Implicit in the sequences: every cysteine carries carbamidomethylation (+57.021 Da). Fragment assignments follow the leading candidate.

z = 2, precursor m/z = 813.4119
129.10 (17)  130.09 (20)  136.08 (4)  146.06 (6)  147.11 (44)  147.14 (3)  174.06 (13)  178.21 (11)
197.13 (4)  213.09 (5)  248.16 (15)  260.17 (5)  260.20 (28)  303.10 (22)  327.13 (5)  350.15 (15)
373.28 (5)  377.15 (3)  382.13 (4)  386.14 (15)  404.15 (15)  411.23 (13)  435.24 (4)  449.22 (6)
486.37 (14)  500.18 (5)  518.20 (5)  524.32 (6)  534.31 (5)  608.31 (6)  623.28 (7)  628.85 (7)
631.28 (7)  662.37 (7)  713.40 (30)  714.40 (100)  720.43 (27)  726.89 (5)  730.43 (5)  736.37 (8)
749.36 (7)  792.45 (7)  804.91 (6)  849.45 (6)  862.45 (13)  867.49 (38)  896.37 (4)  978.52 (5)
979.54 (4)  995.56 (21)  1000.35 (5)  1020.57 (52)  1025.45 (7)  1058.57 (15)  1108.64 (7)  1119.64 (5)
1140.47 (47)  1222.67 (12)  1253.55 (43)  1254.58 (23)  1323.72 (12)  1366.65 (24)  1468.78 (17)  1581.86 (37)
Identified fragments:
mz,ion
147.11,y1+ +K
260.20,y2+ +I
373.28,y3+ +L
486.37,y4+ +L
730.43,y6+ +ED
867.49,y7+ +H
995.56,y8+ +Q
1108.64,y9+ +L
1222.67,y10+ +N
1323.72,y11+ +T
662.37,y11++
726.89,y12++ +E
174.06,b1+ +(ac)-M
303.10,b2+ +E
404.15,b3+ +T
518.20,b4+ +N
631.28,b5+ +L
1025.45,b8+ +QHE
1140.47,b9+ +D
1253.55,b10+ +L
1366.65,b11+ +L
129.10,y1-H2O+
130.09,y1-NH3+
713.40,y6-NH3+
978.52,y8-NH3+
386.14,b3-H2O+
500.18,b4-H2O+
146.06,a1+
804.91,precursor-NH3++
382.13,int. HED
First choice: (ac)-METNLQHEDLLIK (confidence 99%)
Modified residues: acetylation on the N-terminus
Chemical formula: C70H116N18O24S
Calculated mass: 1624.8131 Da
Error: -2.3 ppm
Intensity explained: 52%
Backbone bonds with an ion: 12 of 12
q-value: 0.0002
Measured neutral mass: 1624.809 Da

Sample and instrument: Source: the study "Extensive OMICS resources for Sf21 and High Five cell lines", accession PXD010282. Organisms in this study: Spodoptera frugiperda and Trichoplusia ni. Conditions of this sample: strain: High Five; material: cells; extract: tryptic peptides, high pH reversed-phase prefractionated; method: MaxQuant Andromeda peak list, HCD FTMS. Protease: trypsin. Fragment m/z values are singly charged equivalents where a charge could be assigned, and as recorded otherwise.